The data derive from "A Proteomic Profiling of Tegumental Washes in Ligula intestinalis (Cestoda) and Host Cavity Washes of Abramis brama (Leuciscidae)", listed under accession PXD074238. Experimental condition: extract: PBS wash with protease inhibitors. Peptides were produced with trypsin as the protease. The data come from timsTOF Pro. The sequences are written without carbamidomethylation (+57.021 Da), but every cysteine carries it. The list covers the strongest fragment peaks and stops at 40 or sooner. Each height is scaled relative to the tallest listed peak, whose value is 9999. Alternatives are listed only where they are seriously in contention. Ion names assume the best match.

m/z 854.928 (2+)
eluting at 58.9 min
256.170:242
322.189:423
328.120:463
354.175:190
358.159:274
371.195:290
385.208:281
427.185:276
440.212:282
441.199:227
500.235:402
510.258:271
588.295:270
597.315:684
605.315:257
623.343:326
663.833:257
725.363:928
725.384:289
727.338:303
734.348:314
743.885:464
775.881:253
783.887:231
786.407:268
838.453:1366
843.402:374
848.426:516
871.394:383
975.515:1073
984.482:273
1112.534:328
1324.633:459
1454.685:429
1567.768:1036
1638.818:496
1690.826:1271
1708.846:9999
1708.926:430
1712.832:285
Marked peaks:
322.189 → y2 +FR
597.315 → y4 +QF
725.363 → y5 +Q
838.453 → y6 +L
975.515 → y7 +H
605.315 → y9++ +SF
1324.633 → y10 +D
727.338 → y11++ +E
783.887 → y12++ +L
256.170 → b3 +AAL
385.208 → b4 +E
500.235 → b5 +D
734.348 → b7 +SF
871.394 → b8 +H
984.482 → b9 +L
1112.534 → b10 +Q
843.402 → a8
1708.846 → precursor
358.159 → int(LED)
Top hit: AALEDSFHLQQFFR (99%)
Molecular formula: C79H113N21O22; Monoisotopic mass: 1707.8369 Da; Intensity explained: 68%; Precursor neutral mass: 1707.841 Da; Residues whose order the peaks leave open: S6-F7, Q11-F12, F13-R14